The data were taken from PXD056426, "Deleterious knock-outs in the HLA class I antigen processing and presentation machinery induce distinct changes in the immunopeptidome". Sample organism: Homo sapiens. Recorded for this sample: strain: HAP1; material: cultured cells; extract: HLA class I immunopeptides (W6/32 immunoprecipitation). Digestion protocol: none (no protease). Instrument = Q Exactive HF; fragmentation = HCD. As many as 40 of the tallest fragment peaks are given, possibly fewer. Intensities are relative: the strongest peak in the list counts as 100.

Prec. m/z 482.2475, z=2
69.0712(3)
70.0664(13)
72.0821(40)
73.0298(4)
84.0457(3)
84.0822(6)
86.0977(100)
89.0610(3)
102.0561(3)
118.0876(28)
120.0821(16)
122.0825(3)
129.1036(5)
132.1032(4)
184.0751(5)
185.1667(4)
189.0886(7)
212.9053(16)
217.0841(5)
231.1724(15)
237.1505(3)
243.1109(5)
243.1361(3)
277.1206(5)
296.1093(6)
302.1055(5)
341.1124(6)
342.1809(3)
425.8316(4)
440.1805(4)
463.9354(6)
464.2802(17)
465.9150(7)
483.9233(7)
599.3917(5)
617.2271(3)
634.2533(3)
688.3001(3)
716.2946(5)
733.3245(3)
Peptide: FEDNAGVIV
P(correct): 0.99
Mods: none
Chemical formula: C43H66N10O15
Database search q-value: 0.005
From protein: Large ribosomal subunit protein uL14 (RPL23, P62829)
Taxon: Homo sapiens
Neutral mass: 962.480 Da
Order not fixed by the main ion series: F1-E2, D3-G6
Labelled peaks:
| m/z | ion |
|---|---|
| 86.0977 | imm L/I |
| 72.0821 | imm V |
| 118.0876 | y1 |
| 120.0821 | imm F |
| 231.1724 | y2 |
| 277.1206 | b2 |
| 243.1109 | internal NAG |
| 716.2946 | b7-NH3 |
| 84.0457 | imm E-H2O |
| 102.0561 | imm E |
| 617.2271 | b6-NH3 |
| 733.3245 | b7 |
| 634.2533 | b6 |
| 342.1809 | internal NAGV |